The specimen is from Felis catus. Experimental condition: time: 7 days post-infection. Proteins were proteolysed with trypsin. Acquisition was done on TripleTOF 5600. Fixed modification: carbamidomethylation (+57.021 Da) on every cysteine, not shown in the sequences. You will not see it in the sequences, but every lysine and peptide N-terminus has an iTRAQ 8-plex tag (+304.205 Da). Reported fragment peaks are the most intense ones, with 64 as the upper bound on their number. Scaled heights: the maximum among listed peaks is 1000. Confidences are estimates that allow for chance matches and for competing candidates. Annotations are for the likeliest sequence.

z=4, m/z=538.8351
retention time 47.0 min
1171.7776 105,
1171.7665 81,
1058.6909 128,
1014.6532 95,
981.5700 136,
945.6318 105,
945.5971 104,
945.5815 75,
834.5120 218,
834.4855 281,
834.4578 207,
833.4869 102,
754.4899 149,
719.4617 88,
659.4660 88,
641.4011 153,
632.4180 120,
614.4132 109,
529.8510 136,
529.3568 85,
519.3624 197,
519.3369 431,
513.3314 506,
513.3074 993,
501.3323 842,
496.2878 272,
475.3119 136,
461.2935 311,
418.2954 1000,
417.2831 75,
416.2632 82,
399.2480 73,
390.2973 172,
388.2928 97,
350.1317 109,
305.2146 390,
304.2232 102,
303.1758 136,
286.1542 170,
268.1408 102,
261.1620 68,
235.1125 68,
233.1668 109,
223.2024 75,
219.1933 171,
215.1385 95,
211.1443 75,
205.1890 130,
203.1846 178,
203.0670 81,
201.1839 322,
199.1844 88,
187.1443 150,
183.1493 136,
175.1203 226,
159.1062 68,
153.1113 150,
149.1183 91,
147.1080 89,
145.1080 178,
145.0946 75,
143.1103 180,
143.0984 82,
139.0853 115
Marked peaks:
- y1 +R, 175.12
- y2 +Q, 303.18
- y3 +I, 416.26
- y4 +P, 513.31
- y5 +K, 945.63
- y6 +I, 1058.69
- y6(2+), 529.85
- y7 +L, 1171.78
- b1 +L, 418.30
- b2 +T, 519.34
- b3 +L, 632.42
- b4 +S, 719.46
- b5 +D, 834.49
- b6 +F, 981.57
- y2-NH3, 286.15
- y4-NH3, 496.29
- b2-H2O, 501.33
- b3-H2O, 614.41
- a1, 390.30
- internal PI-CO, 183.15
- internal TL-CO, 187.14
- internal SD, 203.07
- internal PI, 211.14
- internal TL, 215.14
- internal SDF, 350.13
Best hit: LTLSDFLIKPIQR [0.99]
Chemical formula: C86[13C]14H170N24[15N]2O25; Calculated monoisotopic mass: 2151.3241 Da; Precursor error: -5.9 ppm; Matched intensity: 53%; Backbone bonds with an ion: 12 of 12; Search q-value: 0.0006; Protein match: non-specific serine/threonine protein kinase (KALRN, A0ABI7ZB44); Location: 2050-2062; Taxon: Felis catus; Measured neutral mass: 2151.311 Da; Order not fixed by the main ion series: none